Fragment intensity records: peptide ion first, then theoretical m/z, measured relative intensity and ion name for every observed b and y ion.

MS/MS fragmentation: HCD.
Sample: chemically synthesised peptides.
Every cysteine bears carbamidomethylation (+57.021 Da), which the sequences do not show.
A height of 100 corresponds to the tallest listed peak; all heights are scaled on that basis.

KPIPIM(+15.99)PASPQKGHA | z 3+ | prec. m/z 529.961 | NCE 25
226.155 / 23 "b2+"
319.174 / 27 "y6++"
339.239 / 41 "b3+"
348.709 / 55 "b6++"
432.754 / 29 "b8++"
446.735 / 38 "y9++"
476.270 / 35 "b9++"
549.376 / 37 "b5+"
625.322 / 100 "y12++"
637.342 / 77 "y6+"
681.864 / 29 "y13++"
696.411 / 42 "b6+"
724.374 / 78 "y7+"
730.390 / 80 "y14++"
892.464 / 64 "y9+"

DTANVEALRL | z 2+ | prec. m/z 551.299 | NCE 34
132.102 / 3 "y1+"
217.082 / 27 "b2+"
288.119 / 6 "b3+"
288.203 / 13 "y2+"
350.721 / 1 "y6++"
401.287 / 11 "y3+"
402.162 / 15 "b4+"
407.743 / 1 "y7++"
443.261 / 1 "y8++"
472.324 / 45 "y4+"
501.230 / 7 "b5+"
601.367 / 100 "y5+"
630.273 / 1 "b6+"
700.435 / 43 "y6+"
814.478 / 47 "y7+"
885.515 / 33 "y8+"
970.495 / 1 "b9+"

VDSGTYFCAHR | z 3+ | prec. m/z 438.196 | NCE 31
175.119 / 94 "y1+"
215.103 / 29 "b2+"
312.178 / 58 "y2+"
345.661 / 12 "y5++"
383.215 / 44 "y3+"
427.192 / 18 "y6++"
506.227 / 17 "y8++"
543.246 / 65 "y4+"
549.743 / 24 "y9++"
607.256 / 18 "y10++"
690.314 / 100 "y5+"
853.377 / 59 "y6+"
954.425 / 12 "y7+"
1011.447 / 14 "y8+"

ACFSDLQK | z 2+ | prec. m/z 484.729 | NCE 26
147.113 / 5 "y1+"
232.075 / 39 "b2+"
275.171 / 5 "y2+"
369.195 / 1 "y6++"
379.143 / 2 "b3+"
388.255 / 6 "y3+"
449.210 / 28 "y7++"
466.175 / 1 "b4+"
503.282 / 5 "y4+"
581.202 / 1 "b5+"
590.314 / 30 "y5+"
694.286 / 1 "b6+"
737.383 / 100 "y6+"
897.413 / 4 "y7+"

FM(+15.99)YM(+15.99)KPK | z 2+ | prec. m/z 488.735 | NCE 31
147.113 / 25 "y1+"
244.166 / 32 "y2+"
295.111 / 34 "b2+"
341.683 / 10 "y5++"
372.261 / 18 "y3+"
415.201 / 45 "y6++"
519.296 / 15 "y4+"
682.359 / 100 "y5+"
829.395 / 13 "y6+"

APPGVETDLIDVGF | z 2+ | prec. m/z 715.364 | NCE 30
166.086 / 59 "y1+"
169.097 / 9 "b2+"
223.108 / 92 "y2+"
322.176 / 13 "y3+"
323.171 / 4 "b4+"
422.240 / 19 "b5+"
437.203 / 5 "y4+"
551.282 / 15 "b6+"
652.330 / 6 "b7+"
767.357 / 25 "b8+"
880.441 / 83 "b9+"
993.525 / 31 "b10+"
1108.552 / 100 "b11+"
1207.620 / 17 "b12+"
1264.642 / 3 "b13+"

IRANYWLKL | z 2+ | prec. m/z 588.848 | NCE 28
132.102 / 2 "y1+"
260.197 / 30 "y2+"
270.192 / 1 "b2+"
373.281 / 4 "y3+"
402.711 / 6 "b6++"
455.272 / 1 "b4+"
459.253 / 1 "b7++"
523.301 / 2 "b8++"
532.306 / 18 "y8++"
559.360 / 1 "y4+"
618.336 / 13 "b5+"
804.415 / 38 "b6+"
907.504 / 1 "y7+"
917.499 / 100 "b7+"
1045.594 / 2 "b8+"
1063.605 / 1 "y8+"

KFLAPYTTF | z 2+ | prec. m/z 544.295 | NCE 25
166.086 / 100 "y1+"
267.134 / 89 "y2+"
276.171 / 6 "b2+"
279.176 / 3 "b5++"
368.182 / 11 "y3+"
389.255 / 19 "b3+"
411.231 / 5 "b7++"
460.292 / 74 "b4+"
461.755 / 2 "b8++"
531.245 / 2 "y4+"
557.345 / 11 "b5+"
628.298 / 60 "y5+"
699.335 / 21 "y6+"
720.408 / 45 "b6+"
821.456 / 83 "b7+"
922.503 / 87 "b8+"